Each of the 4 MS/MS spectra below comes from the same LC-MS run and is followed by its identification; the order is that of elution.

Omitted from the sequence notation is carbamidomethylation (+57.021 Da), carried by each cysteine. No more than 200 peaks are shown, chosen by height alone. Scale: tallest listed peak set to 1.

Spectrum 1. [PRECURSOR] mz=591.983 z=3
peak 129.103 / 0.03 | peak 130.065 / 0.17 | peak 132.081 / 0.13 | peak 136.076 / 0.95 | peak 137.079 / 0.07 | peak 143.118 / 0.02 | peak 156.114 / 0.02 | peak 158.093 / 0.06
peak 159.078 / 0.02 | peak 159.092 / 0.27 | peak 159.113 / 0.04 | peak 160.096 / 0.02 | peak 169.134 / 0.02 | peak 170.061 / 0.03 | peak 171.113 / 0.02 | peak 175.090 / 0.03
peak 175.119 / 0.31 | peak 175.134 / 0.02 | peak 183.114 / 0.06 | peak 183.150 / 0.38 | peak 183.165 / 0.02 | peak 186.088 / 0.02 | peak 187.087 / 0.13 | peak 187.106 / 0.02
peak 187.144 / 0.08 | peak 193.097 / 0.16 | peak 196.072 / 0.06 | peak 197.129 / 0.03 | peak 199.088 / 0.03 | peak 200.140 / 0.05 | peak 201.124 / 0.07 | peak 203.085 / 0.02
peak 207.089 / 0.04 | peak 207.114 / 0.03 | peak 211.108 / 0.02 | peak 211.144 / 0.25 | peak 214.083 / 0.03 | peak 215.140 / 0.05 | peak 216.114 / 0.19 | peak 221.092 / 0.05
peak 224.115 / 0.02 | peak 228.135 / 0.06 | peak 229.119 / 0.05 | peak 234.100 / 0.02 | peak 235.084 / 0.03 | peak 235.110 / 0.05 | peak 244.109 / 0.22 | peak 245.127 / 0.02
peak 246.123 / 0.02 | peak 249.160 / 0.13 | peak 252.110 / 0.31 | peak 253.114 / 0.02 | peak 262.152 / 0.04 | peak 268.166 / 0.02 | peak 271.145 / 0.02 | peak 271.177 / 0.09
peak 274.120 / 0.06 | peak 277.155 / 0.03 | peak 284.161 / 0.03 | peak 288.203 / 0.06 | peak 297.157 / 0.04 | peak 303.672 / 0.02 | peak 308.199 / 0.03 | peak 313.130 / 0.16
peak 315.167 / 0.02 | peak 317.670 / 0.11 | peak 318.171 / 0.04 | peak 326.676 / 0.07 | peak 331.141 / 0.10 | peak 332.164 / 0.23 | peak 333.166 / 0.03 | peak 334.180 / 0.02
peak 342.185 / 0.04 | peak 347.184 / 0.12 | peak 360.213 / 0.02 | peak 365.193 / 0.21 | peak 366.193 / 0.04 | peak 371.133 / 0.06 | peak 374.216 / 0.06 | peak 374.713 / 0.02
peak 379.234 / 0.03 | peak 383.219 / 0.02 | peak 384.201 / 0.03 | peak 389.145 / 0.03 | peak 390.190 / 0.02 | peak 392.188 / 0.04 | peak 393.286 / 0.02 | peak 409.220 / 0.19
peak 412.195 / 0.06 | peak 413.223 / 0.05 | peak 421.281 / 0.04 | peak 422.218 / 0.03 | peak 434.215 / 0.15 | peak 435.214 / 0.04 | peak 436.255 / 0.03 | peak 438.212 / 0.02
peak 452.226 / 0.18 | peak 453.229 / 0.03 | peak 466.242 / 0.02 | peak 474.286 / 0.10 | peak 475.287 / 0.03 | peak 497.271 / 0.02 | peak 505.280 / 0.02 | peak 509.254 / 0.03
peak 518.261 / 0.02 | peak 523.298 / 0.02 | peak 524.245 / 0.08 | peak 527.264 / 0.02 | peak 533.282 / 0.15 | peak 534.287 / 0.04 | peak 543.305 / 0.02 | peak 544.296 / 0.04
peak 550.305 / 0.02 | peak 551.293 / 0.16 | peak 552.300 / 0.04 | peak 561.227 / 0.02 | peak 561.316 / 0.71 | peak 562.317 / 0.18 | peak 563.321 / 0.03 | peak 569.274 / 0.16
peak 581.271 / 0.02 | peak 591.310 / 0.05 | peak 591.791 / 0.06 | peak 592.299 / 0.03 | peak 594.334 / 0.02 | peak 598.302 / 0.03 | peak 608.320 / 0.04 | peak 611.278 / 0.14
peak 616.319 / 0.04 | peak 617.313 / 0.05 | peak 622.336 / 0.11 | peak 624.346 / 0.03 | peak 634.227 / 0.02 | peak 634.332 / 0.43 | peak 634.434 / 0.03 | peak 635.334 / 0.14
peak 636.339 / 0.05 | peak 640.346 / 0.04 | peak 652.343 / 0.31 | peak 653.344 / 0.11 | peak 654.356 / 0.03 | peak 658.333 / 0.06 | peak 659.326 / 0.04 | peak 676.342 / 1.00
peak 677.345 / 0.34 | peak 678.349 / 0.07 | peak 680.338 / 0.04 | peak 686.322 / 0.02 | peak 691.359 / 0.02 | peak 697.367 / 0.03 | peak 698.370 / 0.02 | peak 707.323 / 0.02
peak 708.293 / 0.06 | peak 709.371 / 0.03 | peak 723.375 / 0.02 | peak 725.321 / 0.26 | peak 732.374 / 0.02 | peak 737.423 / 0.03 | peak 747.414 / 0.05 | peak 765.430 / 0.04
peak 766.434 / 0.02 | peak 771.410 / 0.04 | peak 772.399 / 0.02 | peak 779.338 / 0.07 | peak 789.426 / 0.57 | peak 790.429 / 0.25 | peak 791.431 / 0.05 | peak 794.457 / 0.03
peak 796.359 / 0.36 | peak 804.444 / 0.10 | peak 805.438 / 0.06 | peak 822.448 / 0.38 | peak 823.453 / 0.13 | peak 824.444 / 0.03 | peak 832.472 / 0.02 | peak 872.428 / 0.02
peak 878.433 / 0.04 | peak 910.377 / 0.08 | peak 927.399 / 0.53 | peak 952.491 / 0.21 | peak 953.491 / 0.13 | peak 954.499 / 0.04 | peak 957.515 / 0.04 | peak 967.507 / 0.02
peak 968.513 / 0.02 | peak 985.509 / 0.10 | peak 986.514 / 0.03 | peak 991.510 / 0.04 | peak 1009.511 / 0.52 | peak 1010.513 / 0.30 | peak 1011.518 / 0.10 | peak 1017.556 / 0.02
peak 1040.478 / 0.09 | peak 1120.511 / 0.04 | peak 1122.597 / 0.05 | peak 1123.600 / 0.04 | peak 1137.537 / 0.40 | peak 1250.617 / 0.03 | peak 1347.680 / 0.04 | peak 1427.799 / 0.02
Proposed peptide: HNISVTLGYLDSWLR, 99%
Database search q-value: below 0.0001
Fragment annotation:
ion	m/z
imm Y	136.076
imm Y M+1	137.079
internal LG-CO	143.118
y1-NH3	158.093
imm W	159.092
internal SV-CO	159.113
imm W M+1	160.096
internal LG	171.113
y1	175.119
internal IS-H2O	183.114
internal SV	187.106
internal TL-CO	187.144
internal GY-CO	193.097
internal TL-H2O	197.129
internal NI-CO	200.140
internal IS	201.124
internal TL	215.140
internal GY	221.092
a2	224.115
internal NI	228.135
internal LD	229.119
b2-H2O	234.100
b2-NH3	235.084
internal SW-CO	246.123
internal YL-CO	249.160
b2	252.110
b2 M+1	253.114
y2-NH3	271.177
internal SW	274.120
internal YL	277.155
y2	288.203
internal NIS-H2O	297.157
internal NIS	315.167
b6-H2O 2+	317.670
b6-H2O 2+ M+1	318.171
b6 2+	326.676
internal LGY	334.180
b3-H2O	347.184
b3	365.193
b3 M+1	366.193
internal DSW-H2O	371.133
b7-H2O 2+	374.216
b7 2+	383.219
internal DSW	389.145
b4-H2O	434.215
b4	452.226
b4 M+1	453.229
y3	474.286
y3 M+1	475.287
a5	523.298
b5-H2O	533.282
b5-H2O M+1	534.287
y4-H2O	543.305
b5	551.293
b5 M+1	552.300
y4	561.316
y4 M+1	562.317
y4 M+2	563.321
a6	624.346
b6-H2O	634.332
b6-H2O M+1	635.334
b6-H2O M+2	636.339
b6	652.343
b6 M+1	653.344
y5-H2O	658.333
y5	676.342
y5 M+1	677.345
y5 M+2	678.349
b7-H2O	747.414
b7	765.430
b7 M+1	766.434
y6-H2O	771.410
y6-NH3	772.399
y6	789.426
y6 M+1	790.429
y6 M+2	791.431
a8	794.457
b8-H2O	804.444
b8	822.448
b8 M+1	823.453
y7	952.491
y7 M+1	953.491
y7 M+2	954.499
a9	957.515
b9-H2O	967.507
b9-H2O M+1	968.513
b9	985.509
b9 M+1	986.514
y8-H2O	991.510
y8	1009.511
y8 M+1	1010.513
y8 M+2	1011.518
y9	1122.597
y9 M+1	1123.600
Apparently also in the isolation window: GWSVPLPIMANSDFSR, 3+, precursor 592.96. Ions: b2 244.109, y2 262.152, b3 331.141, y3 409.220, y4 524.245, b5 527.264, y5 611.278, b6 640.346, y6 725.321, y7 796.359, y8 927.399, y9 1040.478, y10 1137.537, y11 1250.617, y12 1347.680

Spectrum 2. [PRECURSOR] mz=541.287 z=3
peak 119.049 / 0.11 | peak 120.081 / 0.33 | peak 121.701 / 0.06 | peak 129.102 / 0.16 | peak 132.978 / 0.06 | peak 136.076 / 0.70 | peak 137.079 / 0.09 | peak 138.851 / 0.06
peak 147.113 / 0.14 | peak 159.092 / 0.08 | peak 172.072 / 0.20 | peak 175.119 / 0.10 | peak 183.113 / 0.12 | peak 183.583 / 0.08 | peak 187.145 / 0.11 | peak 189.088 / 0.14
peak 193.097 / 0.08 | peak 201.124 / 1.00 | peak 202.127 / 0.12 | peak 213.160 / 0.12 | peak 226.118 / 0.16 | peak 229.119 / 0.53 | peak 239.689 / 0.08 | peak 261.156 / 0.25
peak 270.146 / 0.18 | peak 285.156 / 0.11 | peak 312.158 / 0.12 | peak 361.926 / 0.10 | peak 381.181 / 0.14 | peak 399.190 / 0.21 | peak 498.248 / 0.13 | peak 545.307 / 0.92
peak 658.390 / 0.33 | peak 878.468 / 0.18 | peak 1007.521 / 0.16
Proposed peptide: DLTSVVEGYIGNLNK, 99%
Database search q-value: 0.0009
Fragment annotation:
ion	m/z
y1-H2O	129.102
imm Y	136.076
imm Y M+1	137.079
y1	147.113
internal GN	172.072
internal TS	189.088
a2	201.124
a2 M+1	202.127
b2	229.119
y2	261.156
internal IGN	285.156
b3-H2O	312.158
b4-H2O	399.190
y5	545.307
y6	658.390
y8	878.468
y9	1007.521

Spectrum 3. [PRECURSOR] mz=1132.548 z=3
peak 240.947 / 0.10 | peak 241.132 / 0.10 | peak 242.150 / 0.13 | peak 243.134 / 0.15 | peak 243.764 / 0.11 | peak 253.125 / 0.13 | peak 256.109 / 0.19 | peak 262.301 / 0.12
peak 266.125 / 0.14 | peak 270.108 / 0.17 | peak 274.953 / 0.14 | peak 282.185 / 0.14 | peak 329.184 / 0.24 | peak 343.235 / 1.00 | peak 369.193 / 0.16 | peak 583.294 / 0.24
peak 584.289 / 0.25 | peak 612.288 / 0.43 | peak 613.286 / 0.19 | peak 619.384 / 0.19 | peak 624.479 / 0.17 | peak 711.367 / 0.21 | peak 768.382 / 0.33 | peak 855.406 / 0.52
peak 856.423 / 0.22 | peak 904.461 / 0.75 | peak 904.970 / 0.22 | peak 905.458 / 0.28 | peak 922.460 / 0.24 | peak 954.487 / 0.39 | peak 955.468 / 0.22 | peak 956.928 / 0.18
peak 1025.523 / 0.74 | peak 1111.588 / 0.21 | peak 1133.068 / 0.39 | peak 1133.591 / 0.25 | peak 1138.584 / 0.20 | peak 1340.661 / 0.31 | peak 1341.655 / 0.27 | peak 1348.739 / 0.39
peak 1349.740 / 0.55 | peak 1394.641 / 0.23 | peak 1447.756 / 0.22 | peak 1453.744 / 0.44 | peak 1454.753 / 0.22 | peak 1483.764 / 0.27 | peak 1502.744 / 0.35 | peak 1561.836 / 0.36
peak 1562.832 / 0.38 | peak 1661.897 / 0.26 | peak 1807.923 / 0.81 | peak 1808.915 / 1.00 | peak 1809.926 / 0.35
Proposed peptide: ASEANTDDEEILSNVPAWLDSIAVSGVGHNER, 90%
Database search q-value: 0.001
Fragment annotation:
ion	m/z
b3-H2O	270.108
internal PAWLD	583.294
y5	612.288
y5 M+1	613.286
y6	711.367
y7	768.382
y8	855.406
y17 2+	904.461
y17 2+ M+1	904.970
y9	954.487
y10	1025.523
y11	1138.584
y13	1340.661
y13 M+1	1341.655
y14	1453.744
y14 M+1	1454.753
y17	1807.923
y17 M+1	1808.915
y17 M+2	1809.926

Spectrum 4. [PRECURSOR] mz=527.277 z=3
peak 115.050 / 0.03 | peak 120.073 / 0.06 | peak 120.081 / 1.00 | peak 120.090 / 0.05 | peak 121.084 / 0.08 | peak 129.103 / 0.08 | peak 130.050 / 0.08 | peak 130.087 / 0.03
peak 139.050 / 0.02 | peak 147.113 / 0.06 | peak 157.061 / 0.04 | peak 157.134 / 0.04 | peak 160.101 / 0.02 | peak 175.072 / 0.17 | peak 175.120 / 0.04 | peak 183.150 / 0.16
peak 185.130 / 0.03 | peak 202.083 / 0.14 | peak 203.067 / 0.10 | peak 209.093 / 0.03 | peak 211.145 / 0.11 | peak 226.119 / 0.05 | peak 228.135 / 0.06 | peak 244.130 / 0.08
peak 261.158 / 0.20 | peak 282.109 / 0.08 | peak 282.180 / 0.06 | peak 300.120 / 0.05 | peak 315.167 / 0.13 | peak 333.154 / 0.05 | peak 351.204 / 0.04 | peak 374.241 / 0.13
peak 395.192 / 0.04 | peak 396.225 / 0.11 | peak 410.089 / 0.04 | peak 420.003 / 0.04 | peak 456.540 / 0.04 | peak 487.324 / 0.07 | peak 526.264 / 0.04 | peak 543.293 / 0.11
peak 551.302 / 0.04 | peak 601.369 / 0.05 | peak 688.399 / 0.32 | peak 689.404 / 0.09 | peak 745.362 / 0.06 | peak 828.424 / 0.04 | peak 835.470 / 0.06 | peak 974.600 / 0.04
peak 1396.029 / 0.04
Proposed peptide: DSPLANFFSNLLNK, 99%
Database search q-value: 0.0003
Fragment annotation:
ion	m/z
imm F	120.081
imm F M+1	121.084
y1-H2O	129.103
y1-NH3	130.087
y1	147.113
internal LA-CO	157.134
a2	175.072
internal PL-CO	183.150
internal LA	185.130
internal SN	202.083
b2	203.067
internal PL	211.145
internal NL	228.135
y2-NH3	244.130
y2	261.158
b3-H2O	282.109
internal PLA	282.180
b3	300.120
internal SNL	315.167
internal ANF	333.154
y3	374.241
b4-H2O	395.192
internal PLAN	396.225
y4	487.324
internal PLANF	543.293
y5	601.369
y6	688.399
y6 M+1	689.404
b7	745.362
y7	835.470

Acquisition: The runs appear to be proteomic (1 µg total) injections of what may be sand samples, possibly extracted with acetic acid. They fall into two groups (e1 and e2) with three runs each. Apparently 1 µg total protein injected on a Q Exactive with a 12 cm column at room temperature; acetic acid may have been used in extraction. Enzyme used for proteolysis: trypsin. Fragmentation = HCD.